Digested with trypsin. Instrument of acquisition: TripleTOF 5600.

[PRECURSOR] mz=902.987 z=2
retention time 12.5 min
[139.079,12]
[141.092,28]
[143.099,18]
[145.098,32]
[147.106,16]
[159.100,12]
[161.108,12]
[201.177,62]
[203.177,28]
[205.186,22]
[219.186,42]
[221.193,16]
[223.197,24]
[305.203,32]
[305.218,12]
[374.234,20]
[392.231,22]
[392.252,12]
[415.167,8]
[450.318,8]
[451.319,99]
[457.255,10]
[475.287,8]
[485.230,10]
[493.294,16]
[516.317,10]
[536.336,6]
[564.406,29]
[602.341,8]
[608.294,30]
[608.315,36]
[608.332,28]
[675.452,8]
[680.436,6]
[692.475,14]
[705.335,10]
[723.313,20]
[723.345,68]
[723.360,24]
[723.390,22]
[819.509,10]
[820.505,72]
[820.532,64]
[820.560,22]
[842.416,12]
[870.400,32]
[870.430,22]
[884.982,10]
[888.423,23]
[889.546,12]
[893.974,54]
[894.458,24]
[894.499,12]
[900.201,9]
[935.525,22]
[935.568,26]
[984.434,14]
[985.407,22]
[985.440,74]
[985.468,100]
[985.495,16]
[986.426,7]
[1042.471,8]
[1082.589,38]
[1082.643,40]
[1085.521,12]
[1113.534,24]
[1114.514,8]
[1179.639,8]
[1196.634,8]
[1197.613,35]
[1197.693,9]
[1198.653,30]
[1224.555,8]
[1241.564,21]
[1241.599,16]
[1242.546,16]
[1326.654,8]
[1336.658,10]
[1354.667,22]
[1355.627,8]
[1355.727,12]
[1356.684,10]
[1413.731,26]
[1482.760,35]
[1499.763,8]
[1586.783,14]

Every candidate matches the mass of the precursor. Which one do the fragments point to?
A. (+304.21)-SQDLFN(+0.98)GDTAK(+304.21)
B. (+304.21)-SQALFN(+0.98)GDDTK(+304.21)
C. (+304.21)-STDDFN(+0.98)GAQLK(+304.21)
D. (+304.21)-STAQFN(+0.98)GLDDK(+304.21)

Choose C, (+304.21)-STDDFN(+0.98)GAQLK(+304.21).

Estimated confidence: secure, 99%
Explained peaks:
392.25: b1
451.32: y1
475.29: b2-H2O
493.29: b2
564.41: y2
608.32: b3
705.34: b4-H2O
723.35: b4
820.53: y5
870.40: b5
893.97: precursor-H2O^2+
894.46: precursor-NH3^2+
985.44: b6
1042.47: b7
1179.64: y8-H2O
1224.56: b9-NH3
1241.56: b9
1326.65: a10
1336.66: b10-H2O
1354.67: b10
1413.73: y10